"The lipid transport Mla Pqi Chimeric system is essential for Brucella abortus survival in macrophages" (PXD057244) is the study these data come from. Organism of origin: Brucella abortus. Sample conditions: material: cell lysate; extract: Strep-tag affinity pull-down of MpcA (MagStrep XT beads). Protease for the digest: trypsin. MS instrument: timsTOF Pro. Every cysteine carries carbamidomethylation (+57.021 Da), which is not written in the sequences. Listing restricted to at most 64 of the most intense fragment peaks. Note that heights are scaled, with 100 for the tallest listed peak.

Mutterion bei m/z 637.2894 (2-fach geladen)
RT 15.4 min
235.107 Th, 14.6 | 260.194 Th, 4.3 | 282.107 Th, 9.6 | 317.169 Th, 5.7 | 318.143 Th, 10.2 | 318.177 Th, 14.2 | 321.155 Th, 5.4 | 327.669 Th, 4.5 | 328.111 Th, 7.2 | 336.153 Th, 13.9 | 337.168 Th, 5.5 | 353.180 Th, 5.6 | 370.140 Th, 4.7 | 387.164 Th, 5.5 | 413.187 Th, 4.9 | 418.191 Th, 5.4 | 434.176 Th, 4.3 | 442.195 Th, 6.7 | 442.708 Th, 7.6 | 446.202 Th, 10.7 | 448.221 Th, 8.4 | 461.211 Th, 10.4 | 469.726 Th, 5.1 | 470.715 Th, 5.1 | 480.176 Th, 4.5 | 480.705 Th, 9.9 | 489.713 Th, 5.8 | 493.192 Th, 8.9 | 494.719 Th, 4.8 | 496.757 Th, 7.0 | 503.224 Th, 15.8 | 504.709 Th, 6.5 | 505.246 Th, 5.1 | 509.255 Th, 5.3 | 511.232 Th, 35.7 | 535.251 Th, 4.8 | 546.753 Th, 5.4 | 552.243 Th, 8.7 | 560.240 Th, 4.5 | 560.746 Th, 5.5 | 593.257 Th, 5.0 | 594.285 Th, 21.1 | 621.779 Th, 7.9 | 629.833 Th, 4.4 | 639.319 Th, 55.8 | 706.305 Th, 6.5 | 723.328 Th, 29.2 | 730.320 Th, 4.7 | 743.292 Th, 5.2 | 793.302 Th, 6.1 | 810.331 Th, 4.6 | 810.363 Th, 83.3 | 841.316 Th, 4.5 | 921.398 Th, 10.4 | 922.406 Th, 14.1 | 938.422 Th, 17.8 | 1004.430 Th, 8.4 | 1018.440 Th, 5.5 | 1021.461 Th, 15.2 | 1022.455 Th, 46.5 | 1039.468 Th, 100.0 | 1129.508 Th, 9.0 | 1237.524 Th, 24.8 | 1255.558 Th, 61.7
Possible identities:
1) AYTQSEFENGK - 99%
Modifications: none | Molecular formula: C55H80N14O21 | Precursor error: +1.6 ppm | Share of listed intensity explained: 46% | Taxon: Brucella abortus
Marked peaks: b2 235.107, b3-H2O 318.143, y3 318.177, b3 336.153, b4-H2O 446.202, internal SEFE 493.192, y9-H2O 2+ 511.232, y10-NH3 2+ 593.257, y5 594.285, y6-NH3 706.305, y6 723.328, b7-NH3 810.331, y7 810.363, y8-NH3 921.398, y8 938.422, y9-H2O 1021.461, y9 1039.468